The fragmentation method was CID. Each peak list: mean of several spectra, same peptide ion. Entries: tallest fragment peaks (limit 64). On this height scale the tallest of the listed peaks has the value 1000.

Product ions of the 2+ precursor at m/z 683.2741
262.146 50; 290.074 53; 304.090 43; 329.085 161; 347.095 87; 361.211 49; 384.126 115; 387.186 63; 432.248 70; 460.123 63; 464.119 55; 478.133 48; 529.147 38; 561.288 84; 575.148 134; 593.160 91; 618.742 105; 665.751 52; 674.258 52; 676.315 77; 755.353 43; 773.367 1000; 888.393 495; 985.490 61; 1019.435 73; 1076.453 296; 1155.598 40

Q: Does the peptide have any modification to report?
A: Yes, record carbamidomethylation on C2.

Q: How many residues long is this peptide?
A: Number of residues: 12.

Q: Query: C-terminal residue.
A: Arginine (R).

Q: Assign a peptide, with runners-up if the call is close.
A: EC(cam)GMDPDEAVSR
Confidence: secure

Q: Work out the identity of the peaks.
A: {"262.15": "y2", "290.07": "b2", "304.09": "GMD internal", "329.09": "b3-H2O", "347.10": "b3", "361.21": "y3", "387.19": "y7++", "432.25": "y4", "460.12": "b4-H2O", "464.12": "C(cam)GMD internal", "478.13": "b4", "561.29": "y5", "575.15": "b5-H2O", "593.16": "b5", "618.74": "y11++", "674.26": "prec-H2O++", "676.32": "y6", "755.35": "y7-H2O", "773.37": "y7", "888.39": "y8", "1019.44": "y9", "1076.45": "y10"}

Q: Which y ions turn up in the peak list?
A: y2, y3, y4, y5, y6, y7, y8, y9, y10 and y11.